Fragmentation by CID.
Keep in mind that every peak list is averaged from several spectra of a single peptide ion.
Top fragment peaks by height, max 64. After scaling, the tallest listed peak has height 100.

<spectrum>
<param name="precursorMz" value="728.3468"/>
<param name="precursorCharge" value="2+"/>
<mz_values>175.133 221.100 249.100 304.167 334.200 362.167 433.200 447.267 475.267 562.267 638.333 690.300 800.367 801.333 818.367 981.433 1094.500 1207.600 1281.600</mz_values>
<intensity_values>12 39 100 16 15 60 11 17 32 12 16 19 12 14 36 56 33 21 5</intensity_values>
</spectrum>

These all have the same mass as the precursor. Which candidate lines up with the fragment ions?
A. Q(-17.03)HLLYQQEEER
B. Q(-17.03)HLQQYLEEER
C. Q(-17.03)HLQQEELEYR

A fits best.

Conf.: 99%
Ions assigned:
221.100  a2
249.100  b2
304.167  y2
334.200  a3
433.200  y3
447.267  a4
475.267  b4
562.267  y4
638.333  b5
690.300  y5
800.367  y6-H2O
801.333  y6-NH3
818.367  y6
981.433  y7
1094.500  y8
1207.600  y9
1281.600  b10